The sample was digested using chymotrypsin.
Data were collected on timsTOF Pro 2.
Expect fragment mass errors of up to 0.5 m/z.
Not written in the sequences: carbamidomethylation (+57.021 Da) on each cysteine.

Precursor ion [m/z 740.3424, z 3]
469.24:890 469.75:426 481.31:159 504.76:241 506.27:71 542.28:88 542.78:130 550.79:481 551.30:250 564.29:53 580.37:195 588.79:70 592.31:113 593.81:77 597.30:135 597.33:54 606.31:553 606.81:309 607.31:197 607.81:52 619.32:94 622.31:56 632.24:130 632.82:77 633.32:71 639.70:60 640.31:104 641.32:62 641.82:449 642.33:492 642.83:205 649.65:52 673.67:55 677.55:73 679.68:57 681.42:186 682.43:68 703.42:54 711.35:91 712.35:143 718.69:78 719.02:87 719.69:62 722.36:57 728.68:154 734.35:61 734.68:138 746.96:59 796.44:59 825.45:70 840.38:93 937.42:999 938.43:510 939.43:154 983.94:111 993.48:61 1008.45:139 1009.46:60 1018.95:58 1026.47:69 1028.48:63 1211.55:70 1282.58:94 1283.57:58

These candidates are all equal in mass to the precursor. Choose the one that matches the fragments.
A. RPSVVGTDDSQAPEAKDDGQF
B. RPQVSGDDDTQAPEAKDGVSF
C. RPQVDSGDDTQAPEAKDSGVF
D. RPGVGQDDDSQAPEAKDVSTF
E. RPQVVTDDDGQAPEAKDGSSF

Final answer: E, RPQVVTDDDGQAPEAKDGSSF. Matched fragment ions of the b and y series: 3 for A, 3 for B, 2 for C, 3 for D and 20 for E.

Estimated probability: 99%
Fragment ions: y9^2+ (469.24), b4 (481.31), y10^2+ (504.76), b10^2+ (542.28), b5 (580.37), y12^2+ or b11-18^2+ (597.30), b11^2+ (606.31), y6-18 (622.31), b12-18^2+ (632.82), y6 (640.31), b12^2+ (641.82), b6 (681.42), b6 isotope (682.43), y7 (711.35), y14^2+ (712.35), precursor-18^3+ (734.68), b7 (796.44), y8 (840.38), y9 (937.42), y9 isotope (938.43), y10 (1008.45), b9 (1026.47), b11 (1211.55), b12 (1282.58), b12 isotope (1283.57)